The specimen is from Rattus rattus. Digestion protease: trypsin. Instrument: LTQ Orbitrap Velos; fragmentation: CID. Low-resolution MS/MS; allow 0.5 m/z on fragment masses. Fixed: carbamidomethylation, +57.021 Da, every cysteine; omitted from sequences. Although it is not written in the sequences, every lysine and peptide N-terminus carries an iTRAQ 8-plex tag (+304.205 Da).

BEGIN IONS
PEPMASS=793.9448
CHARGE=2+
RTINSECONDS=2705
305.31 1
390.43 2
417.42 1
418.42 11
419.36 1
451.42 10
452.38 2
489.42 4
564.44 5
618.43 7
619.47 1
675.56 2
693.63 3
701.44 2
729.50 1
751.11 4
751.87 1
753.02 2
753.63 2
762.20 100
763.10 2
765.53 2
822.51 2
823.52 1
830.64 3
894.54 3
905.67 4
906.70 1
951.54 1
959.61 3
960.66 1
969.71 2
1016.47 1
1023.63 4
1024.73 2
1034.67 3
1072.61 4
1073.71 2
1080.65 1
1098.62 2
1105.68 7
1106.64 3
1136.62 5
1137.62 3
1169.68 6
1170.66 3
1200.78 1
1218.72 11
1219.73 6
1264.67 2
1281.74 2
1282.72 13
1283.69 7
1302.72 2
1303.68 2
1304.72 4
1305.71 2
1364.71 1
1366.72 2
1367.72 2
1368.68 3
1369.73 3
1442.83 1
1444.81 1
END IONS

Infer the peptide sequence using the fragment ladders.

Precursor neutral mass is 1585.875 Da (m/z 793.9448, charge state 2+).

y series from the C-terminal end, starting value H2O + H+ (19.018):
y1 451.42: +432.40 = K(+304.21)
y2 564.44: +113.02 = L/I
y3 693.63: +129.19 = E
y4 822.51: +128.88 = E
y5 969.71: +147.20 = maybe F, or M(+15.99)
y6 1098.62: +128.91 = E
y7 1169.68: +71.06 = A
Final y -> MH+: 417.20 = L/I with the terminal +304.21

b-ion ladder, read starting at the N-terminus, from a single proton (1.007):
b1 418.42: +417.41 = L/I with the terminal +304.21
b2 489.42: +71.00 = A
b3 618.43: +129.01 = E
b4 765.53: +147.10 = maybe F, or M(+15.99)
b5 894.54: +129.01 = E
b6 1023.63: +129.09 = E
b7 1136.62: +112.99 = L/I
End of the b ladder to MH+ - H2O: 432.25 = K(+304.21)

From these steps alone: LAE<147.10>EELK. Any L could be I.

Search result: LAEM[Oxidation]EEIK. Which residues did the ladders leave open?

M[Oxidation] weighs 147.035, for the gap of 147.10.
The peptide's calculated mass is 1585.885 Da.

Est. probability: 0.99
Marked peaks: [(451.42, "y1"), (564.44, "y2"), (693.63, "y3"), (822.51, "y4"), (969.71, "y5"), (1098.62, "y6"), (1169.68, "y7"), (418.42, "b1"), (489.42, "b2"), (618.43, "b3"), (765.53, "b4"), (894.54, "b5"), (1023.63, "b6"), (1136.62, "b7"), (419.36, "b1 M+1"), (452.38, "y1 M+1"), (619.47, "b3 M+1"), (823.52, "y4 M+1"), (1024.73, "b6 M+1"), (1137.62, "b7 M+1"), (1170.66, "y7 M+1")]